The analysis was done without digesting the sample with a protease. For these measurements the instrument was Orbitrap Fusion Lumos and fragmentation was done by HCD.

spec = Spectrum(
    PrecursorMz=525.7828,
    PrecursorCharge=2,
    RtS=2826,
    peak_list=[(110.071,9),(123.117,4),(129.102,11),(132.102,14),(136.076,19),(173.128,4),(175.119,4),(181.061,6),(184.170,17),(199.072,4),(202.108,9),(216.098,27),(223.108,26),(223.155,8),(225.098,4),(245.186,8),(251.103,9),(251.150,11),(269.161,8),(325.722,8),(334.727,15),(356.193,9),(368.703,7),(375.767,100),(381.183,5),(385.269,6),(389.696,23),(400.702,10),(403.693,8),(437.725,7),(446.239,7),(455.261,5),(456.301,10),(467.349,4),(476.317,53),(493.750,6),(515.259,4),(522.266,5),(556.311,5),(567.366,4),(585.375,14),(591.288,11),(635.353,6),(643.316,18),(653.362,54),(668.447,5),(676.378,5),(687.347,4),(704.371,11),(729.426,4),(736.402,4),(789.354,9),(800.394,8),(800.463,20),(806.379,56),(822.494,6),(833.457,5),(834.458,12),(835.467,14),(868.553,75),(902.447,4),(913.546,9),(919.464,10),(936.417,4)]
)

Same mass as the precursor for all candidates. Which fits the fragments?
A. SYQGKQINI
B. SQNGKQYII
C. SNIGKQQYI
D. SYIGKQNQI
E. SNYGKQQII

Choose B, SQNGKQYII. b and y ions with a match: 4 for A, 9 for B, 4 for C, 4 for D and 5 for E.

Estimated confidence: almost certain, 99%
Identified fragments: y1 (132.102), Y immonium (136.076), b2-NH3 (199.072), b2 (216.098), y2 (245.186), b7^2+ (403.693), b5 (515.259), b6 (643.316), b7-NH3 (789.354), b7 (806.379), y7 (835.467), b8 (919.464)